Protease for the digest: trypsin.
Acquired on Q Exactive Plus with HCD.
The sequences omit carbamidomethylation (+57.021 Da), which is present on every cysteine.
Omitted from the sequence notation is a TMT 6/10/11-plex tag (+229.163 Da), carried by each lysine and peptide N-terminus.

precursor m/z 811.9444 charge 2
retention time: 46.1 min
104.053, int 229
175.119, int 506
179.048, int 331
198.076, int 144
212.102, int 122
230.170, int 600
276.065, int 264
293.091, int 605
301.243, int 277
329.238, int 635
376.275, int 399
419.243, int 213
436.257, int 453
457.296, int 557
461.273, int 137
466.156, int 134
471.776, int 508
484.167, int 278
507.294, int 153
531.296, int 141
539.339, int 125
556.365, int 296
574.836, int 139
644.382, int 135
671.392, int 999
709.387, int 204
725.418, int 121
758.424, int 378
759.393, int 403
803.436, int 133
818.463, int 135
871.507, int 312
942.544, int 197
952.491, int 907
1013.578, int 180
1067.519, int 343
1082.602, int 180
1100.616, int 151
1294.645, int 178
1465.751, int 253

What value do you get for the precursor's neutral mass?
The value is 1621.874 Da, the product of (m/z − 1.00728) and 2.

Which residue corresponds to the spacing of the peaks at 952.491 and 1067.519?
The difference is 115.028, which corresponds to aspartate (D), residue mass 115.027.

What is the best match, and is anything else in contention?
VQVDFVASEMLR 0.99

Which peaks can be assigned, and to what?
175.119 y1, 419.243 y3, 952.491 y8, 1067.519 y9, 1294.645 y11, 329.238 b1, 457.296 b2, 556.365 b3, 671.392 b4, 818.463 b5, 539.339 b3-NH3, 301.243 a1, 803.436 prec-NH3++, 104.053 immonium M, 230.170 cleaved tag

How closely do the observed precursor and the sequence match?
The expected m/z is 811.9423, making the error +2.6 ppm.